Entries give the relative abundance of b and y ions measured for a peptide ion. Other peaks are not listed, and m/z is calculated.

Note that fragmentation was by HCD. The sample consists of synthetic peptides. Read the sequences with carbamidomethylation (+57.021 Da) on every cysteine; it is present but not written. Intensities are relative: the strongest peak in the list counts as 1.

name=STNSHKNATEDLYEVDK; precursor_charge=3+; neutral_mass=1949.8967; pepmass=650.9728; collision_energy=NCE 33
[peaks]
147.113 [0.550] (y1)
189.087 [0.498] (b2)
262.140 [0.977] (y2)
303.130 [0.083] (b3)
327.161 [0.039] (y5²⁺)
361.208 [0.599] (y3)
385.183 [0.097] (b7²⁺)
390.162 [0.060] (b4)
420.702 [0.114] (b8²⁺)
471.225 [0.114] (b9²⁺)
490.251 [0.547] (y4)
527.221 [0.167] (b5)
535.747 [0.101] (b10²⁺)
556.261 [0.046] (y9²⁺)
593.260 [0.508] (b11²⁺)
649.802 [0.191] (b12²⁺)
653.314 [1.000] (y5)
655.316 [0.184] (b6)
712.849 [0.073] (y12²⁺)
731.334 [0.075] (b13²⁺)
766.398 [0.478] (y6)
769.359 [0.113] (b7)
781.378 [0.176] (y13²⁺)
795.855 [0.045] (b14²⁺)
824.894 [0.122] (y14²⁺)
840.396 [0.167] (b8)
881.425 [0.707] (y7)
881.916 [0.180] (y15²⁺)
932.440 [0.039] (y16²⁺)
941.444 [0.053] (b9)
1010.468 [0.436] (y8)
1070.486 [0.052] (b10)
1111.515 [0.209] (y9)
1182.552 [0.086] (y10)
1185.513 [0.082] (b11)
1296.595 [0.120] (y11)
1298.597 [0.076] (b12)
1424.690 [0.059] (y12)
//

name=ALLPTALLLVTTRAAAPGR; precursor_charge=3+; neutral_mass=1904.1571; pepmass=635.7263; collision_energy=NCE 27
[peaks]
185.128 [0.141] (b2)
298.213 [0.042] (b3)
450.754 [0.023] (y9²⁺)
500.288 [0.014] (y10²⁺)
556.830 [0.048] (y11²⁺)
613.372 [0.058] (y12²⁺)
669.914 [0.079] (y13²⁺)
705.433 [0.099] (y14²⁺)
755.957 [0.114] (y15²⁺)
804.483 [1.000] (y16²⁺)
861.025 [0.115] (y17²⁺)
//

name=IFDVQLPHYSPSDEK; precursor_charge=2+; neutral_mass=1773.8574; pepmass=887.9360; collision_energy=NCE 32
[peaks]
147.113 [0.089] (y1)
261.160 [0.180] (b2)
276.155 [0.195] (y2)
376.187 [0.771] (b3)
391.182 [0.046] (y3)
475.255 [0.166] (b4)
478.214 [0.035] (y4)
481.714 [0.038] (y8²⁺)
530.241 [0.086] (y9²⁺)
575.267 [0.365] (y5)
586.783 [0.026] (y10²⁺)
603.314 [0.241] (b5)
650.812 [0.026] (y11²⁺)
662.299 [0.304] (y6)
700.346 [0.088] (y12²⁺)
716.398 [0.091] (b6)
750.362 [0.002] (b13²⁺)
757.860 [0.066] (y13²⁺)
813.451 [0.006] (b7)
825.362 [0.192] (y7)
831.394 [0.063] (y14²⁺)
950.509 [0.033] (b8)
962.421 [0.131] (y8)
1059.474 [1.000] (y9)
1113.573 [0.041] (b9)
1172.558 [0.178] (y10)
1200.605 [0.044] (b10)
1300.617 [0.070] (y11)
1384.690 [0.004] (b12)
1399.685 [0.034] (y12)
1499.717 [0.033] (b13)
1514.712 [0.067] (y13)
1628.759 [0.010] (b14)
1661.781 [0.006] (y14)
//

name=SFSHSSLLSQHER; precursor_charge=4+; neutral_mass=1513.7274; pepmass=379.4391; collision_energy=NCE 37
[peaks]
175.119 [0.921] (y1)
221.114 [0.207] (y3²⁺)
235.108 [0.045] (b2)
304.162 [0.507] (y2)
328.659 [0.130] (y5²⁺)
385.201 [0.055] (y6²⁺)
441.220 [0.720] (y3)
459.199 [0.049] (b4)
546.231 [0.038] (b5)
569.279 [0.291] (y4)
656.311 [1.000] (y5)
769.395 [0.376] (y6)
882.479 [0.092] (y7)
969.511 [0.053] (y8)
1056.543 [0.065] (y9)
//

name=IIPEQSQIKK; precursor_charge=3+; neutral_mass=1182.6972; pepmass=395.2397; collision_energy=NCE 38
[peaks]
147.113 [1.000] (y1)
227.175 [0.275] (b2)
275.208 [0.740] (y2)
479.272 [0.226] (y8²⁺)
603.382 [0.424] (y5)
731.441 [0.358] (y6)
860.484 [0.691] (y7)
//

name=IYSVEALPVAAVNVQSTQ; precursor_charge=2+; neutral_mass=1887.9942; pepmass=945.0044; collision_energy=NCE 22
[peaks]
147.076 [0.128] (y1)
248.124 [0.145] (y2)
277.155 [0.024] (b2)
335.156 [0.097] (y3)
364.187 [0.032] (b3)
463.215 [0.168] (y4)
592.298 [0.057] (b5)
663.335 [0.275] (b6)
676.326 [0.148] (y6)
775.394 [0.130] (y7)
776.419 [0.474] (b7)
846.432 [0.108] (y8)
917.469 [0.133] (y9)
972.540 [0.078] (b9)
1043.577 [0.063] (b10)
1113.590 [1.000] (y11)
1114.614 [0.506] (b11)
1213.683 [0.058] (b12)
1226.674 [0.098] (y12)
1426.794 [0.082] (b14)
//

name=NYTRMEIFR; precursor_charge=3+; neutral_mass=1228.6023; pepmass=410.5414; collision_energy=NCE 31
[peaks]
161.597 [0.003] (y2²⁺)
175.119 [0.235] (y1)
218.139 [0.013] (y3²⁺)
268.135 [0.004] (b4²⁺)
278.114 [0.012] (b2)
322.187 [0.454] (y2)
426.231 [0.212] (y6²⁺)
435.271 [0.317] (y3)
476.755 [1.000] (y7²⁺)
558.287 [0.326] (y8²⁺)
564.314 [0.151] (y4)
695.354 [0.172] (y5)
//

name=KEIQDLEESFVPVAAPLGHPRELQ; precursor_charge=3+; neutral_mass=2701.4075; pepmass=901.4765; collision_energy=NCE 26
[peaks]
147.076 [0.368] (y1)
258.145 [0.027] (b2)
260.160 [0.185] (y2)
371.229 [0.040] (b3)
390.212 [0.047] (y6²⁺)
418.722 [0.029] (y7²⁺)
523.791 [0.639] (y9²⁺)
536.761 [0.114] (b9²⁺)
559.309 [0.209] (y10²⁺)
594.828 [0.141] (y11²⁺)
610.296 [0.041] (b10²⁺)
614.314 [0.073] (b5)
642.357 [0.306] (y5)
659.830 [0.153] (b11²⁺)
692.888 [1.000] (y13²⁺)
708.356 [0.094] (b12²⁺)
727.398 [0.077] (b6)
742.423 [0.086] (y14²⁺)
757.891 [0.050] (b13²⁺)
779.416 [0.162] (y6)
793.409 [0.070] (b14²⁺)
836.437 [0.162] (y7)
856.441 [0.063] (b7)
949.521 [0.078] (y8)
985.484 [0.084] (b8)
988.515 [0.056] (y18²⁺)
1031.036 [0.075] (b19²⁺)
1046.574 [0.950] (y9)
1072.516 [0.199] (b9)
1102.571 [0.071] (y20²⁺)
1117.611 [0.220] (y10)
1166.600 [0.052] (y21²⁺)
1188.648 [0.202] (y11)
1219.584 [0.255] (b10)
1223.142 [0.054] (y22²⁺)
1278.677 [0.048] (b23²⁺)
1287.664 [0.073] (y23²⁺)
1318.652 [0.469] (b11)
1384.770 [0.279] (y13)
//

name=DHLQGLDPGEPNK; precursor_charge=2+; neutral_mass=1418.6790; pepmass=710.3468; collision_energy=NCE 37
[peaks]
147.113 [0.100] (y1)
253.093 [1.000] (b2)
261.156 [0.097] (y2)
358.208 [0.549] (y3)
366.177 [0.362] (b3)
494.236 [0.082] (b4)
544.273 [0.037] (y5)
551.257 [0.057] (b5)
641.325 [0.531] (y6)
664.341 [0.052] (b6)
779.368 [0.125] (b7)
926.458 [0.035] (y9)
1054.516 [0.024] (y10)
1062.485 [0.022] (b10)
//

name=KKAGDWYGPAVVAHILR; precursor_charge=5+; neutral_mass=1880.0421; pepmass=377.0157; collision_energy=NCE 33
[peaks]
129.102 [0.277] (b2²⁺)
175.119 [0.510] (y1)
201.147 [0.016] (y3²⁺)
250.645 [0.023] (b5²⁺)
257.197 [0.022] (b2)
269.677 [0.956] (y4²⁺)
288.203 [0.554] (y2)
305.195 [0.596] (y5²⁺)
325.875 [0.172] (y9³⁺)
335.171 [0.039] (b9³⁺)
343.685 [0.023] (b6²⁺)
354.729 [0.526] (y6²⁺)
385.256 [0.044] (b4)
401.287 [0.677] (y3)
404.264 [0.285] (y7²⁺)
425.216 [0.048] (b7²⁺)
439.782 [0.173] (y8²⁺)
453.727 [0.095] (b8²⁺)
488.309 [0.040] (y9²⁺)
500.283 [0.072] (b5)
502.253 [0.026] (b9²⁺)
538.346 [0.602] (y4)
542.291 [0.050] (y15³⁺)
609.383 [1.000] (y5)
686.362 [0.048] (b6)
708.452 [0.546] (y6)
807.520 [0.120] (y7)
878.557 [0.064] (y8)
906.447 [0.053] (b8)
//

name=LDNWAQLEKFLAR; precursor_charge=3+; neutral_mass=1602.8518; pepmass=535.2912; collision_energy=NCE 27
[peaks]
175.119 [0.027] (y1)
229.118 [0.243] (b2)
246.156 [0.028] (y2)
317.705 [0.027] (y5²⁺)
343.161 [0.078] (b3)
359.240 [0.040] (y3)
382.227 [0.010] (y6²⁺)
438.769 [0.040] (y7²⁺)
502.798 [0.068] (y8²⁺)
506.309 [0.089] (y4)
538.317 [0.499] (y9²⁺)
600.278 [0.009] (b5)
631.356 [0.338] (y10²⁺)
634.404 [0.055] (y5)
679.859 [0.096] (b11²⁺)
688.378 [0.958] (y11²⁺)
745.891 [1.000] (y12²⁺)
763.446 [0.068] (y6)
841.420 [0.006] (b7)
876.530 [0.062] (y7)
1004.589 [0.056] (y8)
1075.626 [0.051] (y9)
1245.626 [0.003] (b10)
1261.705 [0.003] (y10)
//